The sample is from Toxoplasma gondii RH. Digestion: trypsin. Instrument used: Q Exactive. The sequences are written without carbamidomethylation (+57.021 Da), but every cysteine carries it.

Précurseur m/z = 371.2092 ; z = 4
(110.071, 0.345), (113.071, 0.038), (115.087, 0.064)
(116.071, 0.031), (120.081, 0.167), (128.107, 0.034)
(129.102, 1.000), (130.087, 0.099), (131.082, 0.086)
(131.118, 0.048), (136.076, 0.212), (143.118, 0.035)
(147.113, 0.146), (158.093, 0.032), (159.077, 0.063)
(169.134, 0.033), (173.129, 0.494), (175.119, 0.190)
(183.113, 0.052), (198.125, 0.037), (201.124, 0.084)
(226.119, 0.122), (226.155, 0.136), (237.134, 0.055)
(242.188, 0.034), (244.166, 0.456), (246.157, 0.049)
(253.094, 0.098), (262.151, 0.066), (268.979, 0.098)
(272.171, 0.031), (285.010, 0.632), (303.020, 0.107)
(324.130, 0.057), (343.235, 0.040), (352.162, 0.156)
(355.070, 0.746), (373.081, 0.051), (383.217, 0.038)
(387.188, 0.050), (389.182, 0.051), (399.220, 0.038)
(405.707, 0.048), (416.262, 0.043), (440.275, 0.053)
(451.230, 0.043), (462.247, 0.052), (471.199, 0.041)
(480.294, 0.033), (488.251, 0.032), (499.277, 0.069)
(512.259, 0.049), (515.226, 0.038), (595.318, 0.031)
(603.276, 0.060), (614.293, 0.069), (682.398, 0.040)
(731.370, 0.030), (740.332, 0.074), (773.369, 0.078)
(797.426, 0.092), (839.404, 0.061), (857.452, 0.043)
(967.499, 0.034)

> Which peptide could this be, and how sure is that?
ASIKPQYVDHVPK
ID confidence: 99%
Runners-up: none close

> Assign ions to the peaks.
| m/z | ion |
|---|---|
| 147.113 | y1 |
| 244.166 | y2 |
| 343.235 | y3 |
| 480.294 | y4 |
| 595.318 | y5 |
| 857.452 | y7 |
| 159.077 | b2 |
| 129.102 | y1-H2O |
| 130.087 | y1-NH3 |
| 226.155 | y2-H2O |
| 967.499 | y8-H2O |
| 131.082 | a2 |
| 352.162 | VDH internal |
| 389.182 | PQY internal |
| 451.230 | VDHV internal |
| 488.251 | PQYV internal |
| 515.226 | YVDH internal |
| 603.276 | PQYVD internal |
| 110.071 | imm(H) |
| 136.076 | imm(Y) |